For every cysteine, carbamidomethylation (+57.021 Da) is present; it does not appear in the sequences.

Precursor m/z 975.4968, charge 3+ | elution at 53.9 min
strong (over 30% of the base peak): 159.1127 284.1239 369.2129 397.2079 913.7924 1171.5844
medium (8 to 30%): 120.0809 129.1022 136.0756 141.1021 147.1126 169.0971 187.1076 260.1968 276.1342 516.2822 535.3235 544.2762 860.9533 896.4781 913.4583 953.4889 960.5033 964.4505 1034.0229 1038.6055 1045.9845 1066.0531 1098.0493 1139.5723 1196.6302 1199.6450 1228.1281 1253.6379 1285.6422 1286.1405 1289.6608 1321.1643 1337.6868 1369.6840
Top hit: SVPADIFQM[Oxidation]QATTRYPGAYYIFQIK (confident, 99%)
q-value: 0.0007 | Protein match: Fibulin-5 (FBLN5, Q9UBX5) | Residues: 360-384 | Neutral mass: 2923.469 Da | Order taken from the database: S1-V2, T12-Y15, P16-I21, F22-Q23
Labelled peaks:
120.0809	Imm-F
129.1022	y1-H2O
136.0756	Imm-Y
147.1126	y1
159.1127	a2
169.0971	b2-H2O
187.1076	b2
260.1968	y2
276.1342	FQ internal
284.1239	PAD internal
397.2079	PADI internal
535.3235	y4
544.2762	PADIF internal
860.9533	y14++
896.4781	y15++
913.4583	y23+++
913.7924	y23+++ 13C
960.5033	y16++
1034.0229	y17++
1066.0531	y18-CH4SO++
1098.0493	y18++
1171.5844	y19++
1199.6450	y10
1228.1281	y20++
1253.6379	y21-CH4SO++
1285.6422	y21++
1286.1405	y21++ 13C
1321.1643	y22++
1337.6868	y23-CH4SO++
1369.6840	y23++

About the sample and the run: Sample: Homo sapiens. Sample details: material: right atrium biopsy; clinical group: mitral valve regurgitation; fraction: 6. enzyme=trypsin. Peptides were fragmented with HCD and the spectra were recorded on Q Exactive.